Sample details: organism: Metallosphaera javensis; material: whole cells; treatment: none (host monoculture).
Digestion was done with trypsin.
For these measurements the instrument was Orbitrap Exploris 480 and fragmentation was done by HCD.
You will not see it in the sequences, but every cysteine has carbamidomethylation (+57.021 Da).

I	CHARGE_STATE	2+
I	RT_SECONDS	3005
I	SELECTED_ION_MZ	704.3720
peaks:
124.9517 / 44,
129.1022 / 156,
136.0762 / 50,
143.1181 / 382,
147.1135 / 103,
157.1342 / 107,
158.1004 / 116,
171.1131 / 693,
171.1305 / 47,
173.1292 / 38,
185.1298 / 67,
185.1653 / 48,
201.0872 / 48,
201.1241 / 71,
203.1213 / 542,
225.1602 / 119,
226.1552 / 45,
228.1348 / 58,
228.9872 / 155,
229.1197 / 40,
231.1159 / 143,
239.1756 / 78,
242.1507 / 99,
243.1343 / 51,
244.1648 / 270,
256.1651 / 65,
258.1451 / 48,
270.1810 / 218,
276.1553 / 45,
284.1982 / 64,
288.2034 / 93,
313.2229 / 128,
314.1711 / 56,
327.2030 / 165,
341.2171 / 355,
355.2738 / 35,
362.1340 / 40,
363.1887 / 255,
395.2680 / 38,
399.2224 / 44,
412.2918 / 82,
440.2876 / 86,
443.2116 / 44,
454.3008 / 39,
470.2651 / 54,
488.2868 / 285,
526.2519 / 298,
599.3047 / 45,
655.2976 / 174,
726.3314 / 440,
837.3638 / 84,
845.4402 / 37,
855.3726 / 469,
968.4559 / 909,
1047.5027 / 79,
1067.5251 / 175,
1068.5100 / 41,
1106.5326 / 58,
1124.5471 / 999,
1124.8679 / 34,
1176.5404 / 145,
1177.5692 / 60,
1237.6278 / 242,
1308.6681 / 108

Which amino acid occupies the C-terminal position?
K (lysine).

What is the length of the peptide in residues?
13 amino acid residues.

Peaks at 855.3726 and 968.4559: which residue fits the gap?
The gap amounts to 113.0833; the matching residue is leucine or isoleucine (L/I) at residue mass 113.0841.

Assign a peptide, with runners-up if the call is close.
VAIGVLEAEYSEK, probability 0.99

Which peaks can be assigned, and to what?
1124.55 -> y10+, 968.46 -> y8+, 171.11 -> b2+, 855.37 -> y7+, 726.33 -> y6+, 143.12 -> a2+, 341.22 -> b4+, 526.25 -> y4+, 363.19 -> y3+, 1237.63 -> y11+, 270.18 -> IGV internal, 1067.53 -> y9+, 655.30 -> y5+, 129.10 -> y1-H2O+, 313.22 -> a4+, 1308.67 -> y12+, 157.13 -> AI-CO internal, 147.11 -> y1+, 242.15 -> AIG internal, 440.29 -> b5+, 837.36 -> y7-H2O+, 412.29 -> a5+, 185.13 -> AI internal, 284.20 -> b3+, 1106.53 -> y10-H2O+, 314.17 -> LEA internal, 243.13 -> LE internal, 136.08 -> imm Y, 258.15 -> y2-H2O+, 201.09 -> EA internal, 276.16 -> y2+, 443.21 -> LEAE internal, 399.22 -> GVLE internal

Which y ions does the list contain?
y1, y2, y3, y4, y5, y6, y7, y8, y9, y10, y11 and y12.

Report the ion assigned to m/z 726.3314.
m/z 726.3314 is identified as y6+, representing the last 6 residues (AEYSEK), charge 1+.

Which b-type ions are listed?
b2, b3, b4 and b5.

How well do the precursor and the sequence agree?
Compared with the calculated m/z (704.3719), the error amounts to +0.1 ppm.